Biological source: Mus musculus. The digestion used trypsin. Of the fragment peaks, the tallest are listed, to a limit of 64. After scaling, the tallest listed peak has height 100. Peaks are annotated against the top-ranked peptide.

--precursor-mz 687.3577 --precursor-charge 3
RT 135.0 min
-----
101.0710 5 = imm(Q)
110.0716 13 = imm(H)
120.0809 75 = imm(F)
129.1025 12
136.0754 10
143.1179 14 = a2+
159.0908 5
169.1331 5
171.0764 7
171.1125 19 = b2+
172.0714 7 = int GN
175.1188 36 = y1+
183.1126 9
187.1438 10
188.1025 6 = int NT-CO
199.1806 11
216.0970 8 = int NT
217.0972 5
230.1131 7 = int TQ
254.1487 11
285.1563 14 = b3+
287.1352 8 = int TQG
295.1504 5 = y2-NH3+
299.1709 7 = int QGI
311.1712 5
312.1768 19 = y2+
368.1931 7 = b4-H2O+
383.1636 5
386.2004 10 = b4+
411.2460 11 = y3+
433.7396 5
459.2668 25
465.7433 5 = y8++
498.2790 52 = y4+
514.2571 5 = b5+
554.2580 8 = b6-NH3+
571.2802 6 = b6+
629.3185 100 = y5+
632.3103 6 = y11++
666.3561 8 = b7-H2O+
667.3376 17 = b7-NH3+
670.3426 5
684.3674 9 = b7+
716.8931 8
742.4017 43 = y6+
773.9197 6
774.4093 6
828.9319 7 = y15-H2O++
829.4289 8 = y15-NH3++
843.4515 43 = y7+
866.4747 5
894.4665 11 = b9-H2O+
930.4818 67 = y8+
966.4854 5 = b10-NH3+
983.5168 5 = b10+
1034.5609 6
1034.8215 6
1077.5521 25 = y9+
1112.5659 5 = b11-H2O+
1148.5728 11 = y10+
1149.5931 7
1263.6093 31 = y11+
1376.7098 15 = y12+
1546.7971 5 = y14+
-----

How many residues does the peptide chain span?
The peptide has 19 residues.

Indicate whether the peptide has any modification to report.
Yes, the following: formylation on S9.

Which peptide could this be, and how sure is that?
LGNTQGIIS[+27.9949]AFSTIMSVHR
Confidence in the match: very likely
Could also be: none found

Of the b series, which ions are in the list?
b2, b3, b4, b5, b6, b7 and b10.

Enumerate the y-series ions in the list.
y1, y2, y3, y4, y5, y6, y7, y8, y9, y10, y11, y12 and y14.